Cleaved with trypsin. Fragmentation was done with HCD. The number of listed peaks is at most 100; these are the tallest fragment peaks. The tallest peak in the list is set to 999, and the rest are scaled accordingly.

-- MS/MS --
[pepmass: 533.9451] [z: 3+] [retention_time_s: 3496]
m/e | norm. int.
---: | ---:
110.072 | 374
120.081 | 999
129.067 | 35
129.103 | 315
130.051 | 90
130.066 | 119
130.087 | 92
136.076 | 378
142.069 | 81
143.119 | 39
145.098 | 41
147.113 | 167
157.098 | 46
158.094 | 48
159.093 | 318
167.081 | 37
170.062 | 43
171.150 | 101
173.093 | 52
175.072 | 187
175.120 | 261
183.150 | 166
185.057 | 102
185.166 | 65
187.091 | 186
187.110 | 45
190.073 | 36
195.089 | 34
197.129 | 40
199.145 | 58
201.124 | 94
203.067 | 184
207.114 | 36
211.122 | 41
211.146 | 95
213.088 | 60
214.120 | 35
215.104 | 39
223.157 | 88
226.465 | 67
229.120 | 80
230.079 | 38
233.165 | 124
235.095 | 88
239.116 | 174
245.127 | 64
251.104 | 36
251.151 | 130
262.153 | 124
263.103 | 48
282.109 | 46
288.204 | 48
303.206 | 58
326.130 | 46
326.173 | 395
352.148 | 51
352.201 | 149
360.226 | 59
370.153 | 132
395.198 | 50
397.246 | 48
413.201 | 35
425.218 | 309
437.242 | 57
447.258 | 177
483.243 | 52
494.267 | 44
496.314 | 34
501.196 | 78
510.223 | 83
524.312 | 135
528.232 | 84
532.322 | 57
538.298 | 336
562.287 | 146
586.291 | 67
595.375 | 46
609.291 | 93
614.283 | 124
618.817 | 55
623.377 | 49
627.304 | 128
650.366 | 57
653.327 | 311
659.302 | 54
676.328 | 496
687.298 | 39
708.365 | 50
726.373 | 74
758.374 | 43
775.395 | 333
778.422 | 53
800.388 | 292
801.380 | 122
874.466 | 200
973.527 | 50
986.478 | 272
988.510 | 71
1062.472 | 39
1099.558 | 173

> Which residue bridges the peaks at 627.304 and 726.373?
The match is valine (V): gap 99.069, residue mass 99.068.

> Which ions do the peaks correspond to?
129.103: y1-H2O+; 130.087: y1-NH3+; 147.113: y1+; 175.072: a2+; 185.057: b2-H2O+; 203.067: b2+; 214.120: int GGV; 282.109: b3-H2O+; 303.206: y3+; 326.173: int PLD; 360.226: y4+; 395.198: b4-H2O+; 413.201: b4+; 447.258: y5+; 510.223: b5-H2O+; 524.312: int PLDVV; 528.232: b5+; 562.287: y6+; 609.291: b6-H2O+; 623.377: int PLDVVV; 627.304: b6+; 659.302: y7-NH3+; 676.328: y7+; 708.365: b7-H2O+; 726.373: b7+; 758.374: y8-NH3+; 775.395: y8+; 874.466: y9+; 973.527: y10+

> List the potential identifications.
DSPLDVVVVNDSGGVK (99%)
Likely also present: MMTHLWFDLYSR (3+, m/z 533.92): 175.120: y1+; 262.153: y2+; 425.218: y3+; 501.196: b4+; 538.298: y4+; 614.283: b5+; 653.327: y5+; 986.478: y7+; 1099.558: y8+